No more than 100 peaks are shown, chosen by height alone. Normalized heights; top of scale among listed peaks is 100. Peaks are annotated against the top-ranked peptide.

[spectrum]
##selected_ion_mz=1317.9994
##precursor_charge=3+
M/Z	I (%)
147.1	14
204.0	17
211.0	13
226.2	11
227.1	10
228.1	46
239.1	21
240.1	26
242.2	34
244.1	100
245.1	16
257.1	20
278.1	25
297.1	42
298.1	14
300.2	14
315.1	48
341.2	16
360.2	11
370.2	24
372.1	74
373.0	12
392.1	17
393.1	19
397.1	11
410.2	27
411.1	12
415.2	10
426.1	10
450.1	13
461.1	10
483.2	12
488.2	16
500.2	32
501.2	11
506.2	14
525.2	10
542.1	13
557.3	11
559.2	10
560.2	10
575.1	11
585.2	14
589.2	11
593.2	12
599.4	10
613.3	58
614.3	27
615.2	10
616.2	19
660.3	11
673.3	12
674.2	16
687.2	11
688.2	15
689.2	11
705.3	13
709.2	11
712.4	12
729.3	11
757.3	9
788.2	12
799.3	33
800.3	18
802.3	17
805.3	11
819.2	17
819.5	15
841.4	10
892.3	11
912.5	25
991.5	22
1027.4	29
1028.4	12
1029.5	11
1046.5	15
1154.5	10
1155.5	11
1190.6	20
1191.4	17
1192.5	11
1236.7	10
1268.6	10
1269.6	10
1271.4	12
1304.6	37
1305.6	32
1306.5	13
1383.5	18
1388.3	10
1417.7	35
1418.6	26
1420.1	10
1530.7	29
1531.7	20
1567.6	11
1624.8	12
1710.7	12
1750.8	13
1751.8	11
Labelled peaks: 147.1 y1 +Q, 244.1 y2 +P, 372.1 y3 +K, 500.2 y4 +Q, 613.3 y5 +L, 712.4 y6 +V, 799.3 y7 +S, 912.5 y8 +L, 1027.4 y9 +D, 1190.6 y10 +Y, 1304.6 y11 +N, 1417.7 y12 +L, 1530.7 y13 +L, 1750.8 y15 +GY, 1624.8 y27²⁺, 228.1 b2 +VQ, 315.1 b3 +S, 542.1 b5 +IN, 705.3 b6 +Y, 1710.7 b14, 483.2 y4-NH3, 211.0 b2-NH3, 297.1 b3-H2O, 525.2 b5-NH3, 802.3 b7-NH3, 373.0 y3+i, 501.2 y4+i, 614.3 y5+i, 800.3 y7+i, 1028.4 y9+i, 1191.4 y10+i, 1305.6 y11+i, 1418.6 y12+i, 1531.7 y13+i, 1751.8 y15+i
ID: VQSINYNPFDQKLYVYNDGYLLNYDLSVLQKPQ
Conf.: 99%
Competing matches: none in contention
Formula: C183H271N43O55; Explained intensity: 51%; Cleavages seen: 19 of 32; Source protein: Olfactomedin-4 (OLFM4, Q6UX06); Observed mass: 3950.976 Da

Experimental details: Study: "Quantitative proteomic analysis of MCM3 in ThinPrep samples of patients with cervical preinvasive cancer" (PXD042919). The biological material was derived from Homo sapiens. Conditions of this sample: material: cervical cytology cells (ThinPrep liquid-based sample); method: Orbitrap Fusion Lumos, DDA. Enzyme: trypsin. Fragment masses are of low resolution, good to about 0.5 m/z.